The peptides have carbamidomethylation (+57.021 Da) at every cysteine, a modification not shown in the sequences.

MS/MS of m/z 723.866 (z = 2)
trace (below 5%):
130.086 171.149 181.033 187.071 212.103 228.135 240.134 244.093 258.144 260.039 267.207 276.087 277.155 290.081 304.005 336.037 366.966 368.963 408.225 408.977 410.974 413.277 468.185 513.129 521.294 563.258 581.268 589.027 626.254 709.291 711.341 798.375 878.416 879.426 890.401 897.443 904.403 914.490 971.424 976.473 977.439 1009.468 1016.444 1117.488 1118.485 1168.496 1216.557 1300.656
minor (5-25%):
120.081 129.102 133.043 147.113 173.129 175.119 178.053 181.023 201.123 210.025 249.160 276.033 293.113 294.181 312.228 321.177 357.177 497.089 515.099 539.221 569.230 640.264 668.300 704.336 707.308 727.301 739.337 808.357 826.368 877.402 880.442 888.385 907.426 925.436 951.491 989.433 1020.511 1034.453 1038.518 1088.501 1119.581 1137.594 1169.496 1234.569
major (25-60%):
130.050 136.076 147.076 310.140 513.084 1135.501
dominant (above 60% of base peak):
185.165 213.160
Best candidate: LVVTGSGEHASVYQ
Estimated confidence: near certain
Not ruled out: none
Modified residues: none | Formula: C63H99N17O22 | Theoretical neutral mass: 1445.7151 Da | Bond coverage: 10 of 13 | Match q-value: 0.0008 | From protein: Transducin-like enhancer protein 6 (TLE6, Q9H808) | Precursor neutral mass: 1445.717 Da | Order not fixed by the main ion series: L1-V2, G7-E8, H9-A10
Ions assigned: b2 (213.160), a2 (185.165), y1 (147.076), immonium Y (136.076), y2 (310.140), y11 (1135.501), y1-17 (130.050), y12 (1234.569), y10 (1034.453), internal VT (201.123), b3 (312.228), b12-18 (1119.581), b11 (1038.518), b12 (1137.594), y2-17 (293.113), y6 (704.336), internal VT-28 (173.129), b10 (951.491), b11-18 (1020.511), y9 (977.439), b4 (413.277), b13 (1300.656), y8 (890.401), y11-17 (1118.485), y11-18 (1117.488), internal GE (187.071), y12-18 (1216.557), y10-18 (1016.444), internal VTG (258.144), internal VTG-18 (240.134)

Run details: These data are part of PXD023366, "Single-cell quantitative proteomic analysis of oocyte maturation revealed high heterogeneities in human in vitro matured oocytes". The sample was obtained from Homo sapiens. Single oocytes lysed in RapiGest, reduced with DTT, alkylated with iodoacetamide, digested with trypsin, desalted on StageTips; label-free LC-MS/MS on a Q Exactive HF. Recorded for this sample: material: oocyte (single cell); time: metaphase II; treatment: in vivo maturation. Proteins were cut into peptides with trypsin. Fragmentation by HCD; spectra measured on Q Exactive HF.